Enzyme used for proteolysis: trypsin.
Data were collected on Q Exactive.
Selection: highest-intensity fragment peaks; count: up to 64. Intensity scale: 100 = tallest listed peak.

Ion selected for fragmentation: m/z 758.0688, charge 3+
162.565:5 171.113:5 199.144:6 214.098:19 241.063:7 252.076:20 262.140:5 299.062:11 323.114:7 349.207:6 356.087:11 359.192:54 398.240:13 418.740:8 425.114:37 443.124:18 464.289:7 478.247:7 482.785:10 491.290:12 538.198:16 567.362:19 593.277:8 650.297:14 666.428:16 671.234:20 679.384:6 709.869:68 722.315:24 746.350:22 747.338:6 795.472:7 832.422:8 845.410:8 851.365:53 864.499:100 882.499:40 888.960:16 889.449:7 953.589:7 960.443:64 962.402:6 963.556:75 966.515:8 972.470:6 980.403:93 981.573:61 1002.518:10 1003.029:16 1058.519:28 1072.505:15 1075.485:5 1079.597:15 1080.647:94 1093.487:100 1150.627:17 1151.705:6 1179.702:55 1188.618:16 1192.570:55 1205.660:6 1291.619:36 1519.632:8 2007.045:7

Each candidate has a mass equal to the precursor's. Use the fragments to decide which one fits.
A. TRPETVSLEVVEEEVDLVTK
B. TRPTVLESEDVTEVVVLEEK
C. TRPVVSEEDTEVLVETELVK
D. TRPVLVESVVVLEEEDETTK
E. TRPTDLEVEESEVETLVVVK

Answer: D
Matched ions (b and y): 0 for A, 0 for B, 0 for C, 18 for D and 0 for E.

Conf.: 99%
Labelled peaks: 199.144 -> internal-VV, 349.207 -> y3, 398.240 -> b7^2+, 478.247 -> y4, 491.290 -> b9^2+, 567.362 -> b5, 593.277 -> y5, 666.428 -> b6, 722.315 -> y6, 795.472 -> b7, 851.365 -> y7, 864.499 -> b8-H2O, 882.499 -> b8, 888.960 -> b16-H2O^2+, 962.402 -> y8-H2O, 963.556 -> b9-H2O, 980.403 -> y8, 981.573 -> b9, 1075.485 -> y9-H2O, 1080.647 -> b10, 1093.487 -> y9, 1151.705 -> a11, 1179.702 -> b11, 1192.570 -> y10, 1291.619 -> y11, 2007.045 -> b18-H2O